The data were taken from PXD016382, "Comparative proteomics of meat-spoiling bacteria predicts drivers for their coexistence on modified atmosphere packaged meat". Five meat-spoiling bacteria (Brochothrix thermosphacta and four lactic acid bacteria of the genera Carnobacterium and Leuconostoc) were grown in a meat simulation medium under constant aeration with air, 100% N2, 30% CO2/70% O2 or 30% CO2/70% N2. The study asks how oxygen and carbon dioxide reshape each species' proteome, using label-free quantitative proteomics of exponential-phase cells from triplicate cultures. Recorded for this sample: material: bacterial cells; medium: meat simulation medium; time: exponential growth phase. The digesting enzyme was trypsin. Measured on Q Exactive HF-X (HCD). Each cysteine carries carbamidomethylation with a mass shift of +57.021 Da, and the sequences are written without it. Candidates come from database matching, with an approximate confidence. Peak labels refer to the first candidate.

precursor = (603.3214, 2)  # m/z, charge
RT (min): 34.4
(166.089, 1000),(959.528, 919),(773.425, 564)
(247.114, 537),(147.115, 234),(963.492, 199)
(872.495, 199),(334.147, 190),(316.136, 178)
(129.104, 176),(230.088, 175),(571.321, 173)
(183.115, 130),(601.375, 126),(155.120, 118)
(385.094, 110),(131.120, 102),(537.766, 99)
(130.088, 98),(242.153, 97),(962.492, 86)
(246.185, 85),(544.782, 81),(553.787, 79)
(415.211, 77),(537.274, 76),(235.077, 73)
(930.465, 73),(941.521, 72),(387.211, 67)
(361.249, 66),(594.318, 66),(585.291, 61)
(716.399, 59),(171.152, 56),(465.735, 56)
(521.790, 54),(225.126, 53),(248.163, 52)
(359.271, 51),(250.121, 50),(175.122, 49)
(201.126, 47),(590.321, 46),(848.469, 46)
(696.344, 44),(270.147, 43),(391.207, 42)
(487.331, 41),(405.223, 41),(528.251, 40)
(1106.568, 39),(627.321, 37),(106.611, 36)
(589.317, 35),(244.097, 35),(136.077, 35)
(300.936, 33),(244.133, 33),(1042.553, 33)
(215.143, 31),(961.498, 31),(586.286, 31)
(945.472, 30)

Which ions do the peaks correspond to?
y1+ +K at 147.115; y2+ +V at 246.185; y3+ +L at 359.271; y4+ +Q at 487.331; y5+ +N at 601.375; y6+ +D at 716.399; y7+ +G at 773.425; y8+ +V at 872.495; y9+ +S at 959.528; y10+ +M[Oxidation] at 1106.568; y10++ at 553.787; b2+ +VM[Oxidation] at 247.114; b3+ +S at 334.147; y1-H2O+ at 129.104; y1-NH3+ at 130.088; y9-H2O+ at 941.521; y10-CH4SO++ at 521.790; y10-H2O++ at 544.782; b2-CH4SO+ at 183.115; b3-CH4SO+ at 270.147; b3-H2O+ at 316.136; b4-H2O+ at 415.211; precursor-CH4SO++ at 571.321; precursor-H2O++ at 594.318; int. M[Oxidation]S at 235.077; int. QL at 242.153; int. SVG at 244.133

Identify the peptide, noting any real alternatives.
  VM[Oxidation]SVGDNQLVK (confidence 0.99)

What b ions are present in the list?
b2 and b3.

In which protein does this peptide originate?
Glyceraldehyde-3-phosphate dehydrogenase (gap, A0AAW9JVP1, Carnobacterium maltaromaticum), residues 298 to 308.

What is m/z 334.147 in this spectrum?
m/z 334.147 is b3+: the first 3 residues (VMS), charge 1+.

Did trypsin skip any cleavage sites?
It has none.